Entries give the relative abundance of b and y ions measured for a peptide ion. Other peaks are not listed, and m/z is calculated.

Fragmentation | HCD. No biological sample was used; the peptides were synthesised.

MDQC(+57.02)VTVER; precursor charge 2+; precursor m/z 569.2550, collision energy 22
1006.462 ... 33 [y8]
963.391 ... 2 [b8]
891.435 ... 35 [y7]
834.348 ... 3 [b7]
763.377 ... 78 [y6]
735.280 ... 6 [b6]
634.232 ... 20 [b5]
603.346 ... 59 [y5]
535.164 ... 25 [b4]
504.278 ... 100 [y4]
503.735 ... 30 [y8++]
446.221 ... 86 [y7++]
403.230 ... 27 [y3]
382.192 ... 2 [y6++]
375.133 ... 38 [b3]
304.162 ... 29 [y2]
247.075 ... 35 [b2]
175.119 ... 15 [y1]

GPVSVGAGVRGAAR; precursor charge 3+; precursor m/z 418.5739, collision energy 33
550.320 ... 47 [y12++]
500.786 ... 100 [y11++]
457.270 ... 17 [y10++]
407.736 ... 21 [y9++]
379.225 ... 2 [y8++]
374.215 ... 4 [y4]
341.182 ... 1 [b4]
254.150 ... 3 [b3]
175.119 ... 9 [y1]
155.081 ... 32 [b2]

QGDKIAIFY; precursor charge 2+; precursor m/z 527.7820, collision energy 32
873.483 ... 12 [b8]
754.450 ... 4 [y6]
726.414 ... 44 [b7]
613.330 ... 32 [b6]
542.293 ... 5 [b5]
429.209 ... 8 [b4]
329.150 ... 100 [y2]
301.114 ... 5 [b3]
182.081 ... 93 [y1]

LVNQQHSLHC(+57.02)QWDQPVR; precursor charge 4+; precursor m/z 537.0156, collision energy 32
1425.669 ... 2 [y11]
1338.637 ... 1 [y10]
1225.553 ... 4 [y9]
1088.494 ... 15 [y8]
1057.554 ... 1 [b9]
928.464 ... 13 [y7]
920.495 ... 2 [b8]
909.926 ... 3 [y14++]
845.897 ... 10 [y13++]
823.878 ... 10 [b13++]
807.411 ... 4 [b7]
800.405 ... 39 [y6]
781.868 ... 35 [y12++]
766.365 ... 4 [b12++]
713.338 ... 22 [y11++]
677.990 ... 33 [y16+++]
673.325 ... 18 [b11++]
669.822 ... 4 [y10++]
644.968 ... 78 [y15+++]
614.326 ... 46 [y5]
613.280 ... 18 [y9++]
609.296 ... 8 [b10++]
606.953 ... 2 [y14+++]
544.751 ... 13 [y8++]
529.281 ... 6 [b9++]
521.581 ... 2 [y12+++]
499.299 ... 77 [y4]
464.735 ... 2 [y7++]
455.261 ... 1 [b4]
400.706 ... 3 [y6++]
371.240 ... 100 [y3]
327.203 ... 2 [b3]
274.187 ... 10 [y2]
213.160 ... 41 [b2]
186.124 ... 17 [y3++]
175.119 ... 44 [y1]

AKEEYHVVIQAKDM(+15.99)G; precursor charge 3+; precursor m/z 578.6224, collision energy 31
976.513 ... 11 [y9]
956.484 ... 12 [b8]
877.445 ... 53 [y8]
857.415 ... 21 [b7]
831.911 ... 4 [y14++]
778.376 ... 65 [y7]
767.864 ... 52 [y13++]
758.347 ... 74 [b6]
756.396 ... 7 [b13++]
703.343 ... 15 [y12++]
665.292 ... 45 [y6]
638.821 ... 17 [y11++]
621.288 ... 12 [b5]
599.317 ... 4 [b10++]
557.290 ... 55 [y10++]
537.234 ... 51 [y5]
535.287 ... 8 [b9++]
488.760 ... 3 [y9++]
478.745 ... 39 [b8++]
466.197 ... 26 [y4]
458.225 ... 4 [b4]
429.211 ... 66 [b7++]
389.692 ... 7 [y7++]
379.677 ... 100 [b6++]
338.102 ... 14 [y3]
329.182 ... 12 [b3]
269.121 ... 5 [y5++]
223.075 ... 13 [y2]
200.139 ... 41 [b2]

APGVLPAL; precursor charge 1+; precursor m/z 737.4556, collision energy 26
666.419 ... 4 [y7]
606.361 ... 8 [b7]
535.324 ... 4 [b6]
438.271 ... 100 [b5]
413.276 ... 22 [y4]
325.187 ... 18 [b4]
300.192 ... 33 [y3]
226.119 ... 2 [b3]
169.097 ... 4 [b2]

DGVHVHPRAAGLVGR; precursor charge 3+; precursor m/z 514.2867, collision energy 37
896.542 ... 1 [y9]
684.902 ... 4 [y13++]
645.310 ... 3 [b6]
643.389 ... 13 [y7]
635.368 ... 64 [y12++]
605.826 ... 2 [b12++]
572.352 ... 5 [y6]
566.839 ... 95 [y11++]
517.304 ... 100 [y10++]
501.314 ... 5 [y5]
448.775 ... 58 [y9++]
409.183 ... 22 [b4]
400.248 ... 6 [y8++]
331.209 ... 2 [y3]
232.140 ... 1 [y2]
175.119 ... 23 [y1]
173.056 ... 5 [b2]

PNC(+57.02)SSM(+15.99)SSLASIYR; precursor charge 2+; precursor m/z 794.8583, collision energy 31
1491.657 ... 6 [y13]
1377.614 ... 40 [y12]
1217.583 ... 49 [y11]
1130.551 ... 46 [y10]
1043.519 ... 34 [y9]
896.484 ... 100 [y8]
809.452 ... 65 [y7]
746.332 ... 8 [y13++]
722.420 ... 38 [y6]
689.310 ... 18 [y12++]
609.336 ... 54 [y5]
538.298 ... 55 [y4]
459.166 ... 15 [b4]
451.266 ... 15 [y3]
372.134 ... 47 [b3]
338.182 ... 37 [y2]
212.103 ... 91 [b2]
175.119 ... 38 [y1]

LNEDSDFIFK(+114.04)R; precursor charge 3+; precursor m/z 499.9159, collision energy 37
1141.564 ... 4 [y8]
1026.537 ... 4 [y7]
939.505 ... 4 [y6]
824.478 ... 10 [y5]
821.331 ... 1 [b7]
677.409 ... 28 [y4]
674.263 ... 4 [b6]
564.325 ... 100 [y3]
472.204 ... 3 [b4]
417.257 ... 20 [y2]
357.177 ... 3 [b3]
282.666 ... 2 [y3++]
228.134 ... 10 [b2]
175.119 ... 21 [y1]

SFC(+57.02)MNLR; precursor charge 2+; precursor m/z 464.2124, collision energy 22
693.317 ... 100 [y5]
533.286 ... 25 [y4]
420.696 ... 12 [y6++]
402.246 ... 8 [y3]
395.138 ... 7 [b3]
347.162 ... 27 [y5++]
288.203 ... 2 [y2]
235.108 ... 22 [b2]
175.119 ... 3 [y1]

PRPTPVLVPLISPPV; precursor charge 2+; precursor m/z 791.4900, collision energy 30
1270.788 ... 22 [b12]
1183.756 ... 18 [b11]
1070.672 ... 5 [b10]
860.535 ... 21 [b8]
761.467 ... 4 [b7]
722.445 ... 4 [y7]
684.424 ... 2 [b13++]
648.383 ... 1 [b6]
635.898 ... 2 [b12++]
592.382 ... 2 [b11++]
535.840 ... 2 [b10++]
479.298 ... 4 [b9++]
430.771 ... 3 [b8++]
399.224 ... 14 [y4]
381.237 ... 2 [b7++]
312.192 ... 100 [y3]
254.161 ... 2 [b2]
215.139 ... 19 [y2]